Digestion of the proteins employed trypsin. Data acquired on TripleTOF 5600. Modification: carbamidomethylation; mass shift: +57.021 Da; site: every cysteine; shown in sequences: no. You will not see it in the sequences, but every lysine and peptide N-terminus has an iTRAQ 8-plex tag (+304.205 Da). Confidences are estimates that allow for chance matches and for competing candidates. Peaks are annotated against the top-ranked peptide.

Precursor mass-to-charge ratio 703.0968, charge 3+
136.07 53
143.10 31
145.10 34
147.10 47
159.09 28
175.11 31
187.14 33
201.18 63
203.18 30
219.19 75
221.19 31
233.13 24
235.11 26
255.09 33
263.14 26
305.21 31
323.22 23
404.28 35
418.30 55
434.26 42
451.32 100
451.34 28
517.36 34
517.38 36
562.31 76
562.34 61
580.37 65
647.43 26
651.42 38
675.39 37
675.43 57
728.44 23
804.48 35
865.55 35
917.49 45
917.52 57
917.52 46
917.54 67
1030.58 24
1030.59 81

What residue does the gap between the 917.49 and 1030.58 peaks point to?
The match is leucine or isoleucine (L/I): gap 113.09, residue mass 113.08.

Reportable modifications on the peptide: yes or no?
No reportable modification.

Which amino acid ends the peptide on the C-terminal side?
Lysine, symbol K.

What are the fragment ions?
ion	m/z
whole tag	305.21
b1	434.26
y1	451.32
b3	562.31
y2	580.37
b4	675.39
b6	917.49
b7	1030.58

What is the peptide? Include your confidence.
1. EAGLQNLVLTLAEK - confident, 99%

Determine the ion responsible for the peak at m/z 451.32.
m/z 451.32 corresponds to y1, i.e. the last residue (K), charge 1+.

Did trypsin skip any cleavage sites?
No, none.